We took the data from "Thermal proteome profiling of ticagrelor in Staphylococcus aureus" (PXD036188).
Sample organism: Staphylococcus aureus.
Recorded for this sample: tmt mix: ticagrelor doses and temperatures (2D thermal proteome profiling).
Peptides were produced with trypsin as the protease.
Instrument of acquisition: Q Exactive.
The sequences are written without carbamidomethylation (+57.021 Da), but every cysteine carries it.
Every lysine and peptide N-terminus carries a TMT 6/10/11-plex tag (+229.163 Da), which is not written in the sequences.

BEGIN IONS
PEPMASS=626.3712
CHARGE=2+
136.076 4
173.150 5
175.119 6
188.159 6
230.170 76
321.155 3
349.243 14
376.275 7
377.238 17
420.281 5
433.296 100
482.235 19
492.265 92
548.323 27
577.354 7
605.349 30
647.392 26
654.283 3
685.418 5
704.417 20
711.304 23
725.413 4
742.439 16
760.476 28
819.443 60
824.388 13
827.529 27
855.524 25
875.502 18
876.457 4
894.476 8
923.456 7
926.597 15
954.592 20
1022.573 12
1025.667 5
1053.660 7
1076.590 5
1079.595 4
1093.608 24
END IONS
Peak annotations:
y(1)	376.275
y(2)	433.296
y(3)	548.323
y(4)	647.392
y(5)	760.476
y(6)	875.502
b(1)	377.238
b(2)	492.265
b(3)	605.349
b(4)	704.417
b(5)	819.443
a(1)	349.243
a(3)	577.354
cleaved tag	230.170
Sequences that fit:
- FDIVDGK 0.99
Mods: only the fixed ones
Elemental formula: C52[13C]8H96N10[15N]2O16
Bonds covered: 6 of 6
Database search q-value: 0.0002
Taxon: Staphylococcus aureus
Measured neutral mass: 1250.728 Da